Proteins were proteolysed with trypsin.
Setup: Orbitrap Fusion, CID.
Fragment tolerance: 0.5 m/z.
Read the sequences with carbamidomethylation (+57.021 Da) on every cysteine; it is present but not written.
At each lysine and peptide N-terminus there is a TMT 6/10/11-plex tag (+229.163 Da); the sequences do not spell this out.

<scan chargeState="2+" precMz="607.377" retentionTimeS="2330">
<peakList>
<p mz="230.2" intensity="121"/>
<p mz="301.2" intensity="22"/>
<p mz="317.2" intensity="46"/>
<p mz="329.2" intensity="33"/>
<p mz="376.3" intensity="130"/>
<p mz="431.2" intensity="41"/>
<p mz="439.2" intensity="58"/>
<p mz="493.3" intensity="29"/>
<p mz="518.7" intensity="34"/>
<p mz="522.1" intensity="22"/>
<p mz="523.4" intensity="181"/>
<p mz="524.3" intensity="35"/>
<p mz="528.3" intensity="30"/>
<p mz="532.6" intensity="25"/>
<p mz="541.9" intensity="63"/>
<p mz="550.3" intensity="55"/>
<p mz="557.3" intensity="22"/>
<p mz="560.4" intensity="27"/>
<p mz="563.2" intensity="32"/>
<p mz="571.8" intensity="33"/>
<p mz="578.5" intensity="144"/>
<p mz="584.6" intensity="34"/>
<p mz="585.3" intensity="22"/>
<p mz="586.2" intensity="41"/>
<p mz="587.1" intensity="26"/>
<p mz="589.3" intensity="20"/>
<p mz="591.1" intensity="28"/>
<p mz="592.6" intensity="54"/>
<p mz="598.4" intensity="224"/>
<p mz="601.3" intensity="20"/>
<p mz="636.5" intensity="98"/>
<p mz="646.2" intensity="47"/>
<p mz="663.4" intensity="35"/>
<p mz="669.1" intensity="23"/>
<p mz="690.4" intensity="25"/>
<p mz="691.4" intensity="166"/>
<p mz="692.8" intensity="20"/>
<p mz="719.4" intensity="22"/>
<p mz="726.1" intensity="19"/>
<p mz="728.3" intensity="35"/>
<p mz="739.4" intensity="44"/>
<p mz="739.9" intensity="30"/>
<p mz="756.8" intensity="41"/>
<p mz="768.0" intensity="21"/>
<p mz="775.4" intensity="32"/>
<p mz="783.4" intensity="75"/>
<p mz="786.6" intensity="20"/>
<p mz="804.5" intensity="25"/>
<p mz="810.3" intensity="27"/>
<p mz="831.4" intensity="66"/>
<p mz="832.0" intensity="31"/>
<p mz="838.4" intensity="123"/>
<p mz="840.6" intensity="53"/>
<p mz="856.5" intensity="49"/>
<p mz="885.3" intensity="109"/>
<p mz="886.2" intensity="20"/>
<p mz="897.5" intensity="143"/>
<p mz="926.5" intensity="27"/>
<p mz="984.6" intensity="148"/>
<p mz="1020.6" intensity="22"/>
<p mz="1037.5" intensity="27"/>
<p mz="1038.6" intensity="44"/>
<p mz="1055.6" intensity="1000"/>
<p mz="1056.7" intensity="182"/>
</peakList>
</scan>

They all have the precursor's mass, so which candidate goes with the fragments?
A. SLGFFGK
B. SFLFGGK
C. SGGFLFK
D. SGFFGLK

C fits best. Looking at matched b and y ions, we get 4 for A, 4 for B, 11 for C and 5 for D.

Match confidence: confident, 99%
Matched peaks: 317.2 (b1), 376.3 (y1), 431.2 (b3), 523.4 (y2), 524.3 (y2 isotope), 550.3 (a4), 560.4 (b4-18), 578.5 (b4), 598.4 (prec-18^2+), 636.5 (y3), 663.4 (a5), 691.4 (b5), 838.4 (b6), 840.6 (y5), 897.5 (y6)